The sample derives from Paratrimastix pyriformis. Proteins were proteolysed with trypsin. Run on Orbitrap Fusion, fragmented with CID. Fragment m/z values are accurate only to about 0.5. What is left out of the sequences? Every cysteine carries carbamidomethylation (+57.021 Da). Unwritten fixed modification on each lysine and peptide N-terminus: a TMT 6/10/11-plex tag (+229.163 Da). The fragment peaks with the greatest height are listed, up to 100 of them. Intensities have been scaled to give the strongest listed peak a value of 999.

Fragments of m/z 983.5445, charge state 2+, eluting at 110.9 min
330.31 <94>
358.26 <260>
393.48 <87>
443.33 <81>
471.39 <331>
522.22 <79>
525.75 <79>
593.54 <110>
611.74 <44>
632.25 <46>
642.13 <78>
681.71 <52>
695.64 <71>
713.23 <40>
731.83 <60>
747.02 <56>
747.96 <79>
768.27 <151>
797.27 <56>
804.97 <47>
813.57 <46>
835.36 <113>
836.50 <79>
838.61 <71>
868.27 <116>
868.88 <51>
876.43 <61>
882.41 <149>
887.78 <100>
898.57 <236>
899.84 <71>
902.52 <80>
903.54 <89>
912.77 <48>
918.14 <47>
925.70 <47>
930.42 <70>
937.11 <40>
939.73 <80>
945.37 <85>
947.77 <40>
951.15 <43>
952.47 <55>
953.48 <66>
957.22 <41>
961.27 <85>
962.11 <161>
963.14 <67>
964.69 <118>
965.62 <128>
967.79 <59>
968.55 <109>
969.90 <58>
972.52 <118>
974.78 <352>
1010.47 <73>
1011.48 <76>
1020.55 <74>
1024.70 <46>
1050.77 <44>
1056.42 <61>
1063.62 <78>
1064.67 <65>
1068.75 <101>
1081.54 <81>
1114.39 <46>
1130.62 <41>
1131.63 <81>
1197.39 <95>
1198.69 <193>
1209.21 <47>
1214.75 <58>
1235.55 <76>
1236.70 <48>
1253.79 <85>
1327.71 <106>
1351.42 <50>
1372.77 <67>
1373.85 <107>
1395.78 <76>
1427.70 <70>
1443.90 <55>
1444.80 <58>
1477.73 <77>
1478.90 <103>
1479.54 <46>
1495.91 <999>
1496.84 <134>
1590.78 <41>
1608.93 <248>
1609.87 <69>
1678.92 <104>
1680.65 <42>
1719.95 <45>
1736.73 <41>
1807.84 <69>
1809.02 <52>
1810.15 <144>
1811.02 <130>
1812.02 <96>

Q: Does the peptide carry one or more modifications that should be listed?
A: None to report.

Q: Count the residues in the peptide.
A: A total of 16 residues.

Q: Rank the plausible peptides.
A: QLPAENVSPALEAELR
Posterior probability: 0.99
Also possible: none

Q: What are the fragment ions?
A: 898.57 y8, 1198.69 y11 +NVS, 1327.71 y12 +E, 1495.91 y14 +PA, 1608.93 y15 +L, 804.97 y15^2+, 358.26 b1 +Q, 471.39 b2 +L, 882.41 b6, 1068.75 b8 +VS, 1236.70 b10 +PA, 1478.90 b12 +LE, 1678.92 b14 +AE, 968.55 y9-NH3, 1477.73 y14-H2O, 964.69 b7-NH3, 1050.77 b8-H2O, 330.31 a1, 443.33 a2, 974.78 precursor-H2O^2+, 1496.84 y14 isotope, 1609.87 y15 isotope

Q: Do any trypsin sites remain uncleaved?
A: No missed sites.